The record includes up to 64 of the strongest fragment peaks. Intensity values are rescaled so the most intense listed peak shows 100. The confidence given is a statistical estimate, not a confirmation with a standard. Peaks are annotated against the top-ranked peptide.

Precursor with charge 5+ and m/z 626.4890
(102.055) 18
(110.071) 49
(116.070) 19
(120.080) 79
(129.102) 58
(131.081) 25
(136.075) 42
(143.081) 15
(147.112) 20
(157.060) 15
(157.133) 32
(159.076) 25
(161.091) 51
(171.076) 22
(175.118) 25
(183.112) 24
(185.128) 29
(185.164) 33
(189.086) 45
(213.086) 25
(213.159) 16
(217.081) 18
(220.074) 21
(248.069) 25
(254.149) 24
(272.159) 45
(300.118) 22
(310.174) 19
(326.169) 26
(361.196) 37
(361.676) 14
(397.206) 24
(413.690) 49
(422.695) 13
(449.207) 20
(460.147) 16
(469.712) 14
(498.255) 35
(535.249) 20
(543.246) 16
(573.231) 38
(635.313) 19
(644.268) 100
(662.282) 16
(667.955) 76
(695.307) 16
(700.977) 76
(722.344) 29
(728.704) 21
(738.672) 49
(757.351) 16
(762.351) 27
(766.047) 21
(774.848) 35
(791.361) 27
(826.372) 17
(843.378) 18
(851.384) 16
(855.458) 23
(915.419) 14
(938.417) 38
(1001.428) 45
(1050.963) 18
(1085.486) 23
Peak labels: y_1 +R 175.12 | y_2 +W 361.20 | y_3 +H 498.26 | y_4 +H 635.31 | y_5 +S 722.34 | y_5++ 361.68 | y_6 +E 851.38 | y_7 +S 938.42 | y_7++ 469.71 | y_8 +F 1085.49 | y_8++ 543.25 | y_13++ 774.85 | y_14++ +H 843.38 | y_17++ +SDN 1001.43 | y_17+++ 667.96 | y_18++ +V 1050.96 | y_18+++ 700.98 | y_19+++ +L 738.67 | y_20+++ +A 762.35 | y_21+++ +S 791.36 | b_2 +C(+57.02)S 248.07 | b_4 +PD 460.15 | b_5 +L 573.23 | b_6 +A 644.27 | b_7 +L 757.35 | b_9 +SA 915.42 | b_8-H2O 826.37 | a_2 220.07 | SA-CO internal 131.08 | LA-CO internal 157.13 | SA internal 159.08 | LA internal 185.13 | LV-CO internal 185.16 | SE-CO internal 189.09 | PD internal 213.09 | LV internal 213.16 | SE internal 217.08 | ALS-H2O internal 254.15 | ALS internal 272.16 | SPD internal 300.12 | PDL internal 326.17 | PDLA internal 397.21 | imm(E) 102.06 | imm(H) 110.07 | imm(F) 120.08 | imm(Y) 136.08
Likeliest peptide: C(+57.02)SPDLALSALVSDNHGATYAFSESHHWR
How sure: secure, 99%
Modified residues: carbamidomethylation on C1; Molecular formula: C136H198N40O44S; Precursor mass error: -3.8 ppm; Share of listed intensity explained: 77%; From protein: Hemopexin (HPX, F6X1I8); Position in protein: 257-284; Organism: Equus caballus; Precursor neutral mass: 3127.409 Da

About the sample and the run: Biological source: Equus caballus. Recorded for this sample: material: pregnant mare serum gonadotropin product; product: company A. Digestion enzyme: trypsin. The experiment used Q Exactive as its mass spectrometer.